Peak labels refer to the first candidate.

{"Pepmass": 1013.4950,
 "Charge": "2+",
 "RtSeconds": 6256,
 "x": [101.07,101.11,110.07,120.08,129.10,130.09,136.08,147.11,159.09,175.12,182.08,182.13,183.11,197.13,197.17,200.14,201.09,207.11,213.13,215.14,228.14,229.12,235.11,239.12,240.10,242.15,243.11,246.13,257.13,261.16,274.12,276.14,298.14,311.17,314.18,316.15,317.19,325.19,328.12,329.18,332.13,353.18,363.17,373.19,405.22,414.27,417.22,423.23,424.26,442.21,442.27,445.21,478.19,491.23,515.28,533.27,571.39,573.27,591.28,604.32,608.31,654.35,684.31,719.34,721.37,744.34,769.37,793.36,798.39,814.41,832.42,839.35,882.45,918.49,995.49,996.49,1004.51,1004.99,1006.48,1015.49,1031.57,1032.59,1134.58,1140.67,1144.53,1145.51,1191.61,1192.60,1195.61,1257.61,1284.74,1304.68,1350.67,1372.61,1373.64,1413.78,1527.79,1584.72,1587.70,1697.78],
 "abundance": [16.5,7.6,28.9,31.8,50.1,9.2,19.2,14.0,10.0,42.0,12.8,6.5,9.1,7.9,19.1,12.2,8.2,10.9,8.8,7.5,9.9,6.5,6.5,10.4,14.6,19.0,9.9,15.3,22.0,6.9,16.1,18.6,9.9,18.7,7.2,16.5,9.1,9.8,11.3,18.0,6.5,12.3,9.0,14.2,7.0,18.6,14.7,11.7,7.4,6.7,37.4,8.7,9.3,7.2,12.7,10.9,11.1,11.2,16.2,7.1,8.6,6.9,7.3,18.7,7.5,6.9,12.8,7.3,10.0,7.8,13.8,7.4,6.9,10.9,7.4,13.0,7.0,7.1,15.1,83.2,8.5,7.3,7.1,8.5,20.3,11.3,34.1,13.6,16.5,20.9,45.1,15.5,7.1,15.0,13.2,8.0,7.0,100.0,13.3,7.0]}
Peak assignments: y1+ +R = 175.12 | y3+ +AA = 317.19 | y7+ = 798.39 | y10+ +MNT = 1144.53 | y11+ +I = 1257.61 | y13++ +DD = 744.34 | y14+ +P = 1584.72 | b2+ +KA = 200.14 | b3+ +E = 329.18 | b4+ +L = 442.27 | b6+ +PD = 654.35 | b7+ +D = 769.37 | b8+ +I = 882.45 | b2-H2O+ = 182.13 | b2-NH3+ = 183.11 | b3-H2O+ = 311.17 | b4-H2O+ = 424.26 | b9-H2O+ = 995.49 | b9-NH3+ = 996.49 | a1+ = 101.11 | a4+ = 414.27 | prec-H2O++ = 1004.51 | prec-NH3++ = 1004.99 | AEL internal = 314.18 | PDD internal = 328.12 | immonium F = 120.08 | immonium Y = 136.08
Matches: {"KAELPDDIMNTGNYFAAR": 0.99}
PTMs: none | Explained intensity: 32% | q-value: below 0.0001 | From protein: Hypoxanthine phosphoribosyltransferase (HPT1, A0A1D8PGN7) | Species: Candida albicans

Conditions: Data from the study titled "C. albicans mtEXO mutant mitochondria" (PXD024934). In terms of species, the sample is from Candida albicans. The sample: material: isolated mitochondria; extract: FASP trypsin digest. The digesting enzyme was trypsin. The instrument was LTQ Orbitrap Elite, and the fragmentation method was HCD.